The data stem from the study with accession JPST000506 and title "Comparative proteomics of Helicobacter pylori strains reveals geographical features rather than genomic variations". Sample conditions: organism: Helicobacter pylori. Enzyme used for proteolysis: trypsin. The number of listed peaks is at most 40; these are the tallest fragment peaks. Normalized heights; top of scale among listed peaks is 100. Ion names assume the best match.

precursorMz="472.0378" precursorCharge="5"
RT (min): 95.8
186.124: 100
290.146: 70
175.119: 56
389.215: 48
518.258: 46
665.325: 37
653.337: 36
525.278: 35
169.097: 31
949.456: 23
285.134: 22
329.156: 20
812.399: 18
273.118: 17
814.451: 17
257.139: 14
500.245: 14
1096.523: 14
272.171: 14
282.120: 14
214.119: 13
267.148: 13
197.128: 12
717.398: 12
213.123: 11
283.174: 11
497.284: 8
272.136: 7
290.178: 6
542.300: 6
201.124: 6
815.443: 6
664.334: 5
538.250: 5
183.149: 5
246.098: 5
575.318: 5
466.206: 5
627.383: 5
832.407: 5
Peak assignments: {"175.119": "y(1)", "290.146": "y(2)", "389.215": "y(3)", "518.258": "y(4)", "665.325": "y(5)", "812.399": "y(6)", "949.456": "y(7)", "1096.523": "y(8)", "214.119": "b(2)", "272.136": "y(2)-H2O", "273.118": "y(2)-NH3", "500.245": "y(4)-H2O", "186.124": "a(2)", "197.128": "int(PV)", "257.139": "int(HF-CO)", "282.120": "int(GSH)", "285.134": "int(HF)", "329.156": "int(GDR)"}
ID: NVGDRPVQIGSHFHFFEVN[Deamidated]R
Chance of being right: 90%
PTMs: deamidation on N19; Formula: C106H154N32O30; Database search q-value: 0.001; Protein's organism: Helicobacter pylori; Order taken from the database: N1-V2, G3-H12